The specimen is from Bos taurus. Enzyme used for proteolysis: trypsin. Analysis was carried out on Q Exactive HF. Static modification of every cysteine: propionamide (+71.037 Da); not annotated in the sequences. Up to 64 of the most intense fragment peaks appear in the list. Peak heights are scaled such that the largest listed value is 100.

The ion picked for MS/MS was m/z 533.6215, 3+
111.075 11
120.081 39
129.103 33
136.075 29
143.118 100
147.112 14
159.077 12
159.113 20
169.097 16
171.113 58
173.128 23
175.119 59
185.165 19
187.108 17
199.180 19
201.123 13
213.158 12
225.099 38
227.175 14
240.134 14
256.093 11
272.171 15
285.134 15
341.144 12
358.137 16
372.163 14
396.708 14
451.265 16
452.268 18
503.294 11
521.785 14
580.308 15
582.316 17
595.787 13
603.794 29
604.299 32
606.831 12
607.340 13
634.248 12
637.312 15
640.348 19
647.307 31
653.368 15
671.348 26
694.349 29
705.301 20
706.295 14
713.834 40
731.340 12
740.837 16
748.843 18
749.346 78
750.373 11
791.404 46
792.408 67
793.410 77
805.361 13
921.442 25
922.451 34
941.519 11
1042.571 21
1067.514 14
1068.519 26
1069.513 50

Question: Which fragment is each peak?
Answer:
175.119: y1 +R
503.294: y4 +QVT
640.348: y5 +H
941.519: y8 +STL
1042.571: y9 +T
521.785: y9²⁺
606.831: y11²⁺ +AV
671.348: y12²⁺ +E
187.108: b2 +VS
169.097: b2-H2O
240.134: b3-H2O
604.299: b12-NH3²⁺
159.113: a2

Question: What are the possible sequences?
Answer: VSAEAVTSTLHQVTR
Assignment confidence: 0.99

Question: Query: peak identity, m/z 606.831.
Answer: m/z 606.831 is assigned as y11²⁺, that is, the last 11 residues (AVTSTLHQVTR), charge 2+.

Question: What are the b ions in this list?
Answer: b2.

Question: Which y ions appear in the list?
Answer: y1, y4, y5, y8, y9, y11 and y12.

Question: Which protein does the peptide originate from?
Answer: Anaphase-promoting complex subunit 2 (ANAPC2, G3N1P6), residues 322 to 336.